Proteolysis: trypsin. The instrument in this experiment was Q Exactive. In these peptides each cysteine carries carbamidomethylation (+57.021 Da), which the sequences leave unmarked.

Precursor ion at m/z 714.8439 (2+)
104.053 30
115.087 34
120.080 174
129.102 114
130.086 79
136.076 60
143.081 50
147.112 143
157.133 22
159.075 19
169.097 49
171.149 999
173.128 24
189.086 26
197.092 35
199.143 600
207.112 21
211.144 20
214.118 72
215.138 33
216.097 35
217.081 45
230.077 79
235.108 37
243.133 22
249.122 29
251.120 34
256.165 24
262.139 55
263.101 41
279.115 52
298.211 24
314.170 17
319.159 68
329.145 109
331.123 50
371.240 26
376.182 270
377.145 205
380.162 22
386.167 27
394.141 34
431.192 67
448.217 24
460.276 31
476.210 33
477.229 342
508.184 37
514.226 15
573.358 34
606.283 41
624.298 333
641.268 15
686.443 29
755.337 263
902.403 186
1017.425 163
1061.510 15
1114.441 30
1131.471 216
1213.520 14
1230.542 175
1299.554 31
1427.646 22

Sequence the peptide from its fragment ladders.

Precursor at m/z 714.8439 and 2+, hence neutral mass 1427.673 Da.

The y ladder begins at 19.018 (water plus a proton) and is read from the C-terminus:
y1 147.112: +128.094 = K
y2 262.139: +115.027 = D
y3 319.159: +57.020 = G
y4 376.182: +57.023 = G
y5 477.229: +101.047 = T
y6 624.298: +147.069 = F
y7 755.337: +131.039 = M
y8 902.403: +147.066 = F
y9 1017.425: +115.022 = D
y10 1131.471: +114.046 = N
y11 1230.542: +99.071 = V
Intact peptide (MH+) less the final y ion: 198.14 = a gap consistent with V + V

b series, read from the N-terminus, beginning at a proton (1.007):
b2 199.143: +198.136 = a gap consistent with V + V
b3 298.211: +99.068 = V

Putting the steps together: {198.136}VNDFMFTGGDK. This is not a full sequence.

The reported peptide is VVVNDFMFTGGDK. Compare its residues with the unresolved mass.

VV accounts for the 198.136 gap (calc. 198.137).
Total: 1427.676 Da calculated, 1427.673 Da from the precursor.

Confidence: confident, 99%
Fragment assignments: {"104.053": "immonium M", "120.080": "immonium F", "129.102": "y1-H2O", "130.086": "y1-NH3", "147.112": "y1", "159.075": "int(TG)", "171.149": "a2", "199.143": "b2", "214.118": "int(VN)", "216.097": "int(TGG)", "230.077": "int(ND)", "235.108": "int(DF-CO)", "249.122": "int(FT)", "251.120": "int(FM-CO)", "262.139": "y2", "263.101": "int(DF)", "279.115": "int(FM)", "298.211": "b3", "319.159": "y3", "329.145": "int(VND)", "331.123": "int(TGGD)", "376.182": "y4", "377.145": "int(NDF)", "380.162": "int(MFT)", "394.141": "int(DFM)", "476.210": "int(VNDF)", "477.229": "y5", "508.184": "int(NDFM)", "606.283": "y6-H2O", "624.298": "y6", "755.337": "y7", "902.403": "y8", "1017.425": "y9", "1114.441": "y10-NH3", "1131.471": "y10", "1213.520": "y11-NH3", "1230.542": "y11"}